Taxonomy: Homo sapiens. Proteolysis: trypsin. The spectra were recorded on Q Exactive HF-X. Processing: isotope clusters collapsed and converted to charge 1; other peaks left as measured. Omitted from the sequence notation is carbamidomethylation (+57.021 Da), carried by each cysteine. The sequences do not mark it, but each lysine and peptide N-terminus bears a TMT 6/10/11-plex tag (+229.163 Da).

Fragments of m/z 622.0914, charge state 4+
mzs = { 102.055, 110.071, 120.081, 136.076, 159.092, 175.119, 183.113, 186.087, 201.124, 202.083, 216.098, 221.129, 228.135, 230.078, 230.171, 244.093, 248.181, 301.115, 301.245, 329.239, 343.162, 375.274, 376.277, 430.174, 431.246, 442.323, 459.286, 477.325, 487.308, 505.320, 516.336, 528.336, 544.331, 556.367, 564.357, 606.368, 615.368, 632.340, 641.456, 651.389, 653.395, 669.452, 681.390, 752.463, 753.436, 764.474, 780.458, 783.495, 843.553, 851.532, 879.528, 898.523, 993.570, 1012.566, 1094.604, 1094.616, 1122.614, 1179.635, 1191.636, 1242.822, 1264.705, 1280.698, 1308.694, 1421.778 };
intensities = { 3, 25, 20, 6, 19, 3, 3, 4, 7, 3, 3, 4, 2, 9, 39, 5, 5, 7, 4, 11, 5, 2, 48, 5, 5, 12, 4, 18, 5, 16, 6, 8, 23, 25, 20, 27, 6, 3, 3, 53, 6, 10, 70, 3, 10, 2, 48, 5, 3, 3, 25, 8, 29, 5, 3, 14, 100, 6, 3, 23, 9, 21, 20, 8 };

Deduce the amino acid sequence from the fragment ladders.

Converting the precursor at m/z 622.0914 (4+) to neutral mass gives 2484.336 Da.

Reading from the C-terminal end, the y series starts at water plus a proton (19.018):
y1 376.277: +357.259 = K(+229.16)
y2 477.325: +101.048 = T
y3 564.357: +87.032 = S
y4 651.389: +87.032 = S
y5 764.474: +113.085 = L/I
The whole peptide (MH+) lies 1720.87 above the last y ion, matching a gap, left open

In the b series, reading runs from the N-terminus and begins at a proton (1.007):
b2 431.246: +430.239 = a gap that fits N + S, after taking off the terminal +229.16 (order open)
b3 544.331: +113.085 = L/I
b4 681.390: +137.059 = H
b5 780.458: +99.068 = V
b6 879.528: +99.070 = V
b7 993.570: +114.042 = N
b8 1122.614: +129.044 = E
b9 1308.694: +186.080 = W
b10 1421.778: +113.084 = L/I

From b 1421.778, y 764.474 and the neutral mass: 300.10 = a gap, left open

Reading, N- to C-terminus: [gap 430.239]LHVVNEWL[gap 300.10]LSSTK (unresolved stretches are given as masses). L stands for leucine or isoleucine, which have the same mass.

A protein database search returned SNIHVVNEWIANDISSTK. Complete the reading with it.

Gap 430.239 -> (tmt)-SN (430.238)
Gap 300.10 -> AND (300.107)
Peptide mass: 2484.338 Da (calculated).

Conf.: 99%
Ion assignments:
102.055,E immonium
110.071,H immonium
159.092,W immonium
183.113,int IS-H2O
186.087,int AN
201.124,int IS
202.083,int ND-CO
216.098,int NE-CO
228.135,int NI
230.078,int ND
230.171,intact tag
244.093,int NE
301.115,int AND
343.162,int VNE
376.277,y1
430.174,int NEW
431.246,b2
477.325,y2
516.336,a3
544.331,b3
564.357,y3
651.389,y4
653.395,a4
681.390,b4
752.463,a5
764.474,y5
780.458,b5
851.532,a6
879.528,b6
993.570,b7
1094.616,a8
1122.614,b8
1280.698,a9
1308.694,b9
1421.778,b10